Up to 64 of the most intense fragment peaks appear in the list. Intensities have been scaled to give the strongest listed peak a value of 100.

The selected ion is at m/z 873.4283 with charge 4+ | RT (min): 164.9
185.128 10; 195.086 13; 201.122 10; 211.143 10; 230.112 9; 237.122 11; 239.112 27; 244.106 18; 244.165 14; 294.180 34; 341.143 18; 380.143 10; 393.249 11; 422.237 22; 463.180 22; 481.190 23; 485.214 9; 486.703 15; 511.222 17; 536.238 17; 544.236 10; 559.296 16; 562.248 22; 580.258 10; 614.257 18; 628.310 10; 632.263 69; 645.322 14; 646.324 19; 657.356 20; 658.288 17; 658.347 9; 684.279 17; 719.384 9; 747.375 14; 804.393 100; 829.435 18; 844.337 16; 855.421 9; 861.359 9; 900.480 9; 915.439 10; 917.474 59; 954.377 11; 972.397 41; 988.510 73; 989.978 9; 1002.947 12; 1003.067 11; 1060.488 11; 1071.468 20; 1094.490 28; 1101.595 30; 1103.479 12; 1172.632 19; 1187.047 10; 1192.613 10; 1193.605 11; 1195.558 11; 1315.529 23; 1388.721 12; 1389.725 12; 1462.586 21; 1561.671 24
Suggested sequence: HTYTEPDQVEDFVGKTGVDSLAIAIGTSHGAFK 90%
Elemental formula: C155H236N40O52
Calculated monoisotopic mass: 3489.7052 Da
Error: -6.0 ppm
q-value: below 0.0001
From protein: fructose-bisphosphate aldolase (fbaA, Q8KDJ7)
Organism: Chlorobaculum tepidum
Precursor neutral mass: 3489.684 Da
Order taken from the database: H1-T2, Y3-E5, P6-D7, E10-D11, G14-S20, G30-A31, F32-K33
Peak annotations: y2 +FK (294.18), y4 +GA (422.24), y5 +H (559.30), y6 +S (646.32), y7 +T (747.38), y8 +G (804.39), y9 +I (917.47), y10 +A (988.51), y11 +I (1101.60), y12 +A (1172.63), b2 +HT (239.11), b5 +YTE (632.26), b7 +PD (844.34), b8 +Q (972.40), b8++ (486.70), b9 +V (1071.47), b9++ (536.24), b11 +ED (1315.53), b12 +F (1462.59), b13 +V (1561.67), b20++ (1103.48), b22++ +LA (1195.56), b26+++ (915.44), y6-H2O (628.31), b4-H2O (485.21), b5-H2O (614.26), b8-H2O (954.38), b20-H2O++ (1094.49), b22-NH3++ (1187.05), int. LA (185.13), int. HG (195.09), int. SL (201.12), int. PDQ (341.14), int. PDQVED (684.28)

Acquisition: This sample is of Chlorobaculum tepidum TLS origin. Sample details: material: whole cell lysate; time: 20 hours post incubation. The digest was prepared with trypsin. Peptides were fragmented with HCD.